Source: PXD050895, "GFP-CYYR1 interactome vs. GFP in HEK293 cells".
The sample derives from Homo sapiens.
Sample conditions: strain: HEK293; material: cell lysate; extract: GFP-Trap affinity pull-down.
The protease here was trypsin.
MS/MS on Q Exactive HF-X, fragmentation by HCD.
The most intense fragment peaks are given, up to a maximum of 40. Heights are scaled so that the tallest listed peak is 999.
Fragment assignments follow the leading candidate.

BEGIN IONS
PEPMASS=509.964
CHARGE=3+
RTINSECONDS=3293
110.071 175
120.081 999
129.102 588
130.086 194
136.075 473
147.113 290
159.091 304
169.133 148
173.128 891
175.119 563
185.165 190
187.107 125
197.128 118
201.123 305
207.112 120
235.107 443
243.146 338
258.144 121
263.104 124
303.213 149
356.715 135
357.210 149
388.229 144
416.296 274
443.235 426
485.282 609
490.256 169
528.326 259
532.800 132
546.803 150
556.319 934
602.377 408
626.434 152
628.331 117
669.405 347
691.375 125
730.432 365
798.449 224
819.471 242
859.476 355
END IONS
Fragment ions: 175.119 -> y1, 303.213 -> y2, 416.296 -> y3, 602.377 -> y4, 730.432 -> y5, 859.476 -> y6, 443.235 -> b5, 556.319 -> b6, 669.405 -> b7, 798.449 -> b8, 357.210 -> y5-NH3(2+), 528.326 -> a6, 159.091 -> imm. W
Leading candidate: RGTAGLLEQWLKR [0.99]
Modifications: none
Chemical formula: C68H114N22O18
Calculated monoisotopic mass: 1526.8681 Da
Bonds covered: 8 of 12
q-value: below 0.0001
Source protein: Abasic site processing protein HMCES (HMCES, Q96FZ2)
Neutral mass: 1526.870 Da
Order taken from the database: R1-G5